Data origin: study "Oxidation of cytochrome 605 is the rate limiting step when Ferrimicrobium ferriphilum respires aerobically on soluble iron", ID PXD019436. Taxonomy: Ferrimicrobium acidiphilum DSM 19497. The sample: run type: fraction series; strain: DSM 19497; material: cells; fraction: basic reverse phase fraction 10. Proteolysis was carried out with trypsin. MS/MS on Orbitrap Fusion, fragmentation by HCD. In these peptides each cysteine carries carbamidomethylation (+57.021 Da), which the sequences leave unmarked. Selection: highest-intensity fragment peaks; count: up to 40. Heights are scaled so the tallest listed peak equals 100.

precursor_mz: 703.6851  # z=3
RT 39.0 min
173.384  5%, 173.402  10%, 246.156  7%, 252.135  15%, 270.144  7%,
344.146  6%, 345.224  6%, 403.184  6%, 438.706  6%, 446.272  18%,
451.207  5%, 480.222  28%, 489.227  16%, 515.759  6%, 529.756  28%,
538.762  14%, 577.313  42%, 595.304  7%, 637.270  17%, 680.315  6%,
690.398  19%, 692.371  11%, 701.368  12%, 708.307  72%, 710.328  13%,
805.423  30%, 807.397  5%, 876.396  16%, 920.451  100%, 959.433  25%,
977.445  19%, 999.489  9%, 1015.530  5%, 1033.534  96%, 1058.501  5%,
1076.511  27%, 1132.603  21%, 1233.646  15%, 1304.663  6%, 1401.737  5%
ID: GHGAGAGEAPATVLN[Deamidated]DIMTVAR
Est. probability: 99%
Other candidates: none close
Formula: C88H145N27O31S; Calculated mass: 2108.0321 Da; Error: +0.7 ppm; Matched intensity: 95%; Bonds covered: 14 of 21; Measured neutral mass: 2108.033 Da; Residues whose order the peaks leave open: G1-A6, G7-E8, A21-R22
Matched peaks:
173.384  5% = ?, 173.402  10% = ?, 246.156  7% = y2, 252.135  15% = int. PAT-H2O, 270.144  7% = int. PAT,
344.146  6% = int. LN[Deamidated]D, 345.224  6% = y3, 403.184  6% = b10++, 438.706  6% = b11++, 446.272  18% = y4,
451.207  5% = b6, 480.222  28% = b12-H2O++, 489.227  16% = b12++, 515.759  6% = ?, 529.756  28% = b13-H2O++,
538.762  14% = b13++, 577.313  42% = y5, 595.304  7% = b14++, 637.270  17% = b8, 680.315  6% = a9,
690.398  19% = y6, 692.371  11% = y13-H2O++, 701.368  12% = y13++, 708.307  72% = b9, 710.328  13% = b16++,
805.423  30% = y7, 807.397  5% = ?, 876.396  16% = b11, 920.451  100% = y8, 959.433  25% = b12-H2O,
977.445  19% = b12, 999.489  9% = ?, 1015.530  5% = y9-H2O, 1033.534  96% = y9, 1058.501  5% = b13-H2O,
1076.511  27% = b13, 1132.603  21% = y10, 1233.646  15% = y11, 1304.663  6% = ?, 1401.737  5% = y13